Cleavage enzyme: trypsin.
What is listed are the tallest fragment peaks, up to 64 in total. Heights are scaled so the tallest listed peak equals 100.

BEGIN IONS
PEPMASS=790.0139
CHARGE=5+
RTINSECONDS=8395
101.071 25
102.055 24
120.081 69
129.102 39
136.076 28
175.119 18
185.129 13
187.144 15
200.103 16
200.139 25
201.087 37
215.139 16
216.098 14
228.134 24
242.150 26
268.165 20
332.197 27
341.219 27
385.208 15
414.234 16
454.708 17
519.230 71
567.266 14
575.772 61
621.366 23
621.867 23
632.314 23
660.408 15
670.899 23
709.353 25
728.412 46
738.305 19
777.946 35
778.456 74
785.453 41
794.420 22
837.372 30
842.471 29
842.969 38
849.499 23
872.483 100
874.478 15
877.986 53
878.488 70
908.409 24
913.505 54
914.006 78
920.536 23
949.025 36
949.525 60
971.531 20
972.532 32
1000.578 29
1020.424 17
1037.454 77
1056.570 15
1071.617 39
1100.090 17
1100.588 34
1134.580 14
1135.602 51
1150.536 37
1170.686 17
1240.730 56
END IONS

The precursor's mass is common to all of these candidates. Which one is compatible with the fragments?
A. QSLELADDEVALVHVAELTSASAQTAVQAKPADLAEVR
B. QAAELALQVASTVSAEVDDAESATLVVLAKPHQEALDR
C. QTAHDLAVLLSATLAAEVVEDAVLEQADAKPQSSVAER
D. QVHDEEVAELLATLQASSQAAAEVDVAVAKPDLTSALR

D
Number of matched b and y ions: 5 for A, 2 for B, 2 for C and 27 for D.

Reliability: firm, 98%
Assigned peaks:
| m/z | ion |
|---|---|
| 872.483 | y8 |
| 914.006 | y18 2+ 13C |
| 1037.454 | b9 |
| 519.230 | b9 2+ |
| 878.488 | y17 2+ 13C |
| 575.772 | b10 2+ |
| 949.525 | y19 2+ 13C |
| 913.505 | y18 2+ |
| 877.986 | y17 2+ |
| 1135.602 | y23 2+ |
| 728.412 | y14 2+ |
| 1071.617 | y10 |
| 842.969 | y16 2+ 13C |
| 201.087 | int(AE) |
| 1150.536 | b10 |
| 949.025 | y19 2+ |
| 777.946 | y15 2+ |
| 1100.588 | y22 2+ 13C |
| 837.372 | b7 |
| 842.471 | y16 2+ |
| 1000.578 | y9 |
| 341.219 | int(VAVA) |
| 242.150 | int(LQ) |
| 101.071 | a1 |
| 200.139 | a2 |
| 709.353 | b13-H2O 2+ |
| 908.409 | b8 |
| 102.055 | Imm-E |
| 228.134 | b2 |
| 632.314 | b11 2+ |
| 621.867 | y12 2+ 13C |
| 621.366 | y12 2+ |
| 670.899 | y13 2+ |
| 738.305 | b6 |
| 175.119 | y1 |
| 1100.090 | y22 2+ |
| 1020.424 | b9-NH3 |
| 1170.686 | y11 |
| 454.708 | b8 2+ |
| 215.139 | int(TL) |
| 414.234 | int(ATLQ) |
| 200.103 | int(QA) |
| 385.208 | int(VDVA) |
| 1056.570 | y21 2+ |
| 187.144 | int(TL-CO) |
| 660.408 | y6 |
| 216.098 | int(SQ) |
| 185.129 | int(LA) |